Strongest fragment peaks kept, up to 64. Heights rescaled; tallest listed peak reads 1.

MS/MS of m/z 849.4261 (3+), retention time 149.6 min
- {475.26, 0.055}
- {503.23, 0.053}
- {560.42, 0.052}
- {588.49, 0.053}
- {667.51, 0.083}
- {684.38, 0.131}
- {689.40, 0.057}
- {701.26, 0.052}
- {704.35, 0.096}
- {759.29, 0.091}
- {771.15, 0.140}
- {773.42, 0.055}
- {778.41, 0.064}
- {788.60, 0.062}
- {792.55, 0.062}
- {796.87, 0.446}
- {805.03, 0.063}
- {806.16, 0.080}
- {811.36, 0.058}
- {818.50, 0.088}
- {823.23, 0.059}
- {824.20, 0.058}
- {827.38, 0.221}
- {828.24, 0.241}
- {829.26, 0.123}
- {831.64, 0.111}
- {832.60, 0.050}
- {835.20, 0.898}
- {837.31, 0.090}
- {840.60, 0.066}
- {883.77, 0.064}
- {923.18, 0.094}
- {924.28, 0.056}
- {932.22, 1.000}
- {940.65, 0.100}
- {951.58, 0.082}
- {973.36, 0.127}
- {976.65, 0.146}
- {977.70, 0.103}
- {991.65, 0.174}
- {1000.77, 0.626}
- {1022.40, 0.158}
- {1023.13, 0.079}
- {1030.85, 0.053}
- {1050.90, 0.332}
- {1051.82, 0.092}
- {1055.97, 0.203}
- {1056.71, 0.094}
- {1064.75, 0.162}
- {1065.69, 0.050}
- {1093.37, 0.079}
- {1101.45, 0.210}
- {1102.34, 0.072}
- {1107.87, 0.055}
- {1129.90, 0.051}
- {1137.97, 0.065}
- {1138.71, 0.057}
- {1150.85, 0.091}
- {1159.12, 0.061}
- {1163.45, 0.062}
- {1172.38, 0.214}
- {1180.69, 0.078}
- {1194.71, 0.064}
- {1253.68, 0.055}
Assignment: (carb)-DLFQHPTIEELTQYVERAEGK
Confidence: 75%
Neutral mass: 2545.256 Da
Ions assigned: 560.42 y5; 684.38 b5; 689.40 y6; 759.29 y19^3; 788.60 y7; 796.87 y20^3; 923.18 y16-H2O^2; 932.22 y16^2; 951.58 y8; 991.65 y17-H2O^2; 1000.77 y17^2; 1064.75 y18^2; 1172.38 b19^2; 1180.69 y10; 1194.71 y20^2; 1253.68 b10

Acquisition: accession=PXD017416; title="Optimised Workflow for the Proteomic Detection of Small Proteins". The sample analysed here came from Bacillus subtilis subsp. subtilis str. 168. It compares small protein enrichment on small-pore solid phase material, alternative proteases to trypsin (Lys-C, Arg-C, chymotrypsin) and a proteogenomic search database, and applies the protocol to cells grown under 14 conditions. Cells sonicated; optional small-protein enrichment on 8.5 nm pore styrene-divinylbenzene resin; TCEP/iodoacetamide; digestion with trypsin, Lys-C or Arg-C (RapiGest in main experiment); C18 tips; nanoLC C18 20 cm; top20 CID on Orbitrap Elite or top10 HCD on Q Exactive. Experimental condition: strain: 168 trp+; material: cells; extract: Lys-C digest; method: LTQ Orbitrap Elite, CID. Digestion was done with trypsin. The fragmentation method was CID. Fragments were measured at unit resolution, so match them within 0.5 m/z.